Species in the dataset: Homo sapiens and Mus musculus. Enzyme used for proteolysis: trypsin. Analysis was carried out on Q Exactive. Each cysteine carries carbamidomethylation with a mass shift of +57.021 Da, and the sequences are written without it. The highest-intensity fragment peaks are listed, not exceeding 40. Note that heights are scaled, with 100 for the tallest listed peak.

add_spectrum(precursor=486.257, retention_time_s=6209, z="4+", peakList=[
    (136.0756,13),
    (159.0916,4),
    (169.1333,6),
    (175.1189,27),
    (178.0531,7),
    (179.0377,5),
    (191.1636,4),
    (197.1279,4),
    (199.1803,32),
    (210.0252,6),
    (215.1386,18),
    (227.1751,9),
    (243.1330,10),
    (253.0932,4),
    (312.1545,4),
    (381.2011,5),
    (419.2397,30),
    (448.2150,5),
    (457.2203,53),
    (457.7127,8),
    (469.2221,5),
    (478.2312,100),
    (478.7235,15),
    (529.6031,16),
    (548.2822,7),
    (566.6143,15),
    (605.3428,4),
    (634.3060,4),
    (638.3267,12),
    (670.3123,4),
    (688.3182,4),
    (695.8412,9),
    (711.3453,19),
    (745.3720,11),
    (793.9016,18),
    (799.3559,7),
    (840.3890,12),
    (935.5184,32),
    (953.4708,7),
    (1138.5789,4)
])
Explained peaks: 175.1189 y1; 419.2397 y3; 548.2822 y4; 711.3453 y5; 840.3890 y6; 953.4708 y7; 1138.5789 y9; 638.3267 y10++; 695.8412 y11++; 745.3720 y12++; 793.9016 y13++; 529.6031 y13+++; 227.1751 b2; 199.1803 a2; 169.1333 internal PV-CO; 197.1279 internal PV; 215.1386 internal LE-CO; 243.1330 internal LE; 253.0932 internal DH; 312.1545 internal PVD; 136.0756 Imm-Y
Plausible peptides:
1. LLEPVDHGKIEYEPFR	0.99
Formula: C90H136N22O26
Cleavages seen: 12 of 15
Precursor neutral mass: 1940.999 Da